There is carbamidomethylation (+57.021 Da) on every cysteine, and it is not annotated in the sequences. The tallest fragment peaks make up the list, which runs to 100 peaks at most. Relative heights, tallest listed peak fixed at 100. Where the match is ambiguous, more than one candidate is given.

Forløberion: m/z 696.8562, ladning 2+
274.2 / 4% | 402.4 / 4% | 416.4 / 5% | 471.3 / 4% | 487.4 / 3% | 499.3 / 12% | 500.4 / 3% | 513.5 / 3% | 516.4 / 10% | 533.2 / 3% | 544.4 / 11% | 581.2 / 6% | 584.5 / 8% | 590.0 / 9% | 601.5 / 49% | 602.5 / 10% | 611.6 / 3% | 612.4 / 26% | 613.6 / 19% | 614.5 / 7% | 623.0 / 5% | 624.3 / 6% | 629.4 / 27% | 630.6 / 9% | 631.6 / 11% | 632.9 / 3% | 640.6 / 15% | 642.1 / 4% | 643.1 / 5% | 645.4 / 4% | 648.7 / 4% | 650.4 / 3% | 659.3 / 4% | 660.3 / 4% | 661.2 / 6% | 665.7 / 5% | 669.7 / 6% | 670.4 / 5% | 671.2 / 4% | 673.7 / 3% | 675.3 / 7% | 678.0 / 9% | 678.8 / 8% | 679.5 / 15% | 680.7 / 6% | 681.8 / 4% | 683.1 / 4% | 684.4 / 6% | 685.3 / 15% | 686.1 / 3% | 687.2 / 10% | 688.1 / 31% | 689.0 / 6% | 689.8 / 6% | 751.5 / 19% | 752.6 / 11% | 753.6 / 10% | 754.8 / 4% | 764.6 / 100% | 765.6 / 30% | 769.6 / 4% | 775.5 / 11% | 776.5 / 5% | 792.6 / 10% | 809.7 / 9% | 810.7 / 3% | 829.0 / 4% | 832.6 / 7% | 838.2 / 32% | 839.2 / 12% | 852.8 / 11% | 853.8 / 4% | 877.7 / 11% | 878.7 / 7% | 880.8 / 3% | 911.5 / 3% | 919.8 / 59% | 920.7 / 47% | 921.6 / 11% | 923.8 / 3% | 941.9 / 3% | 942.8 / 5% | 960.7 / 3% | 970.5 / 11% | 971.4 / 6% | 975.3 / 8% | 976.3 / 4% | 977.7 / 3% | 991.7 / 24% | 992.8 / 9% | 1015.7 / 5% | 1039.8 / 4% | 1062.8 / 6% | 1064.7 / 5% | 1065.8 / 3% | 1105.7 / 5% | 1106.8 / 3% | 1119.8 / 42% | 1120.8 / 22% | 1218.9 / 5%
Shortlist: {"LCGANIYGGAQLR": 0.99}
Elemental formula: C59H97N19O18S
Theoretical neutral mass: 1391.6980 Da
Precursor error: -0.1 ppm
Share of listed intensity explained: 49%
Bond coverage: 12 of 12
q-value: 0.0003
Measured neutral mass: 1391.698 Da
What each peak is: y7 (764.6), y6 (601.5), y11 (1119.8), precursor-H2O^2 (688.1), y7+i (765.6), b6 (629.4), b6-NH3 (612.4), y9 (991.7), y11+i (1120.8), y12^2 (640.6), b5-NH3 (499.3), b7-NH3 (775.5), y5 (544.4), y8 (877.7), y6+i (602.5), b7 (792.6), b5 (516.4), y9+i (992.8), b6+i (630.6), y6-NH3 (584.5), y8+i (878.7), b8-NH3 (832.6), y10 (1062.8), b12 (1218.9), b11 (1105.7), b7-NH3+i (776.5), y3 (416.4), b4 (402.4), b2 (274.2), y4 (487.4), b11+i (1106.8), b5-NH3+i (500.4), b10-NH3 (960.7), b10 (977.7)

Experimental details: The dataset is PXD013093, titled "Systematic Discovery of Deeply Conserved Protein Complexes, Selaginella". The sample comes from Selaginella moellendorffii. The peptides come from proteins digested with trypsin. Instrument: Orbitrap Fusion Lumos. Fragment tolerance: 0.5 m/z.